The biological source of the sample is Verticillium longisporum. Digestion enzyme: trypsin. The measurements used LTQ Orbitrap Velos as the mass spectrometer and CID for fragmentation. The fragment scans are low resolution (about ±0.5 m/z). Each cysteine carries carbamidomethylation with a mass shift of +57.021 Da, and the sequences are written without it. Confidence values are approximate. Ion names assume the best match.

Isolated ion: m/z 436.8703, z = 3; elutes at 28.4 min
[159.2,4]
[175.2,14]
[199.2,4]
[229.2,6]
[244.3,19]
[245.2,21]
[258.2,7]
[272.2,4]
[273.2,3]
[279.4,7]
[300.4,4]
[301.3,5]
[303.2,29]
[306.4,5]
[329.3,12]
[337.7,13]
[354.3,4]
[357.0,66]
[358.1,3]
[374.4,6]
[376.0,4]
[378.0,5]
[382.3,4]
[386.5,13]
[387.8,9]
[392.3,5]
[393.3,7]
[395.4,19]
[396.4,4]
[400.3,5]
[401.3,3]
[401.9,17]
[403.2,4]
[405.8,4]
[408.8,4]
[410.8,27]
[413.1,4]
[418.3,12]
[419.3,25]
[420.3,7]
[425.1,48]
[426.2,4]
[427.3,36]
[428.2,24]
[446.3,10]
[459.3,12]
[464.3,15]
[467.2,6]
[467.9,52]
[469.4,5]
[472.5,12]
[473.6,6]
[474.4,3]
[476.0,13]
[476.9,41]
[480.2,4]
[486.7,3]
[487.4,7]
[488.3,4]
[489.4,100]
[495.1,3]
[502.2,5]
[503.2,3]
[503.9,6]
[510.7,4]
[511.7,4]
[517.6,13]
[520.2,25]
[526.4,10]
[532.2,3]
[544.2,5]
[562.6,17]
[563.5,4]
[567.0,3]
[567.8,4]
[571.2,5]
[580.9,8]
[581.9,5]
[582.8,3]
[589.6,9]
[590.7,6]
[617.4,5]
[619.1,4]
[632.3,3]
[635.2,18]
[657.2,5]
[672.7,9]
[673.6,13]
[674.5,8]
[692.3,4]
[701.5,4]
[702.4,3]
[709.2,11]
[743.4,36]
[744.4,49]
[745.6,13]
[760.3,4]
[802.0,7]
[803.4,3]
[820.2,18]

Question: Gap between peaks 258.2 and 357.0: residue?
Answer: The difference is 98.8, which corresponds to valine (V), residue mass 99.1.

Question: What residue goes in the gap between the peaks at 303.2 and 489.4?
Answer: The two peaks differ by 186.2; this matches tryptophan (W), residue mass 186.1.

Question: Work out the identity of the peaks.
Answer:
y1 175.2
y2 303.2
y3 489.4
y3^2+ 245.2
y6^2+ 395.4
y7^2+ 476.9
y8^2+ 526.4
b3 258.2
b4 357.0
b5 520.2
b6 635.2
b7 692.3
b8 820.2
b8^2+ 410.8
y7-H2O^2+ 467.9
b8-H2O^2+ 401.9
y5^2+ or b7-H2O^2+ 337.7
W immonium 159.2
b4 M+1 358.1

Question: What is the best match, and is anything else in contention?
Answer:
1. AGEVYDGQWQR	confident

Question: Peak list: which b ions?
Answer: b3, b4, b5, b6, b7 and b8.

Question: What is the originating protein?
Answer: Probable pectate lyase F (BN1723_004148, A0A0G4MM90), residues 44 to 54 (other genes whose proteins hold it: 4).